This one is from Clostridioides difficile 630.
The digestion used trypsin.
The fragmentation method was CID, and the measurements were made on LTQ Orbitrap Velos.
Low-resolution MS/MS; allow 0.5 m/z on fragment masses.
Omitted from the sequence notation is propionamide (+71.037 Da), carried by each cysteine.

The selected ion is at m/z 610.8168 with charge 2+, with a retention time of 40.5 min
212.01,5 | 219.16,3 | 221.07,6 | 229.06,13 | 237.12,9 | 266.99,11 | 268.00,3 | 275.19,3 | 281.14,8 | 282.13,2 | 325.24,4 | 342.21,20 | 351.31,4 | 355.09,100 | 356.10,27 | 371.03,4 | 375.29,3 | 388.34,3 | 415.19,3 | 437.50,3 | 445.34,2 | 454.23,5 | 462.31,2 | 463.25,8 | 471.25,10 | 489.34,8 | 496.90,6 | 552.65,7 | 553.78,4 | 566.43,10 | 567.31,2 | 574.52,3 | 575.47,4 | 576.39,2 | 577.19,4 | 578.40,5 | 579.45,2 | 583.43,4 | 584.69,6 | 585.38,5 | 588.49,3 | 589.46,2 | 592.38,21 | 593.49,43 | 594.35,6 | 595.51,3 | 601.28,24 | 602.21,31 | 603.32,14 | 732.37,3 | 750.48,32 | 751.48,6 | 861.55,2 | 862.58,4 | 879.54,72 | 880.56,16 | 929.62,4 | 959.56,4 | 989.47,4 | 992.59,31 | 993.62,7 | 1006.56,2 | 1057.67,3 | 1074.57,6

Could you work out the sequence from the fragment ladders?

The precursor is at m/z 610.8168, its charge is 2+, and its neutral mass is 1219.619 Da.

Starting from water plus a proton (19.018), the y series reads from the C-terminus:
y2 275.19: +256.17 = a mass that would fit K/Q + K/Q
y3 388.34: +113.15 = L/I
y4 489.34: +101.00 = T
y6 750.48: +261.14 = a gap (could be C(+71.04) + S, or F + N, or M(+15.99) + N, in either order)
y7 879.54: +129.06 = E
y8 992.59: +113.05 = L/I
Step from the last y ion to MH+: 228.04 = a gap (could be D + L/I, or E + V, or M + P, or N + N, in either order)

Stepping through the b ions from the N-terminus, beginning from a proton (1.007):
b2 229.06: +228.05 = a gap (could be D + L/I, or E + V, or M + P, or N + N, in either order)
b3 342.21: +113.15 = L/I
b4 471.25: +129.04 = E
b6 732.37: +261.12 = a gap (could be C(+71.04) + S, or F + N, or M(+15.99) + N, in either order)
b? 1074.57: +342.20 = a gap (could be R + W, in either order)
From the last b ion to the whole peptide (MH+ - H2O): 128.05 = K/Q

From b 1074.57, y 275.19 and the neutral mass: 128.13 = K/Q

Sequence with mass gaps: {228.05}LE{261.12}TL(K/Q)(K/Q). Leu and Ile weigh the same, so both are written L.

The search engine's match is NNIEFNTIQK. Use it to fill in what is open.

228.05 Da is NN, whose residues add up to 228.086.
261.12 Da is FN, whose residues add up to 261.111.
Whole peptide: calculated 1219.620 Da, measured 1219.619.

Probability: 0.99
Identified fragments:
| m/z | ion |
|---|---|
| 879.54 | y7 |
| 750.48 | y6 |
| 602.21 | precursor-H2O++ |
| 992.59 | y8 |
| 601.28 | b5-NH3 |
| 342.21 | b3 |
| 880.56 | y7 isotope |
| 229.06 | b2 |
| 471.25 | b4 |
| 489.34 | y4 |
| 993.62 | y8 isotope |
| 496.90 | y8++ |
| 1074.57 | b9 |
| 751.48 | y6 isotope |
| 585.38 | y5-H2O |
| 212.01 | b2-NH3 |
| 454.23 | b4-NH3 |
| 325.24 | b3-NH3 |
| 732.37 | b6 |
| 275.19 | y2 |
| 388.34 | y3 |
| 861.55 | y7-H2O |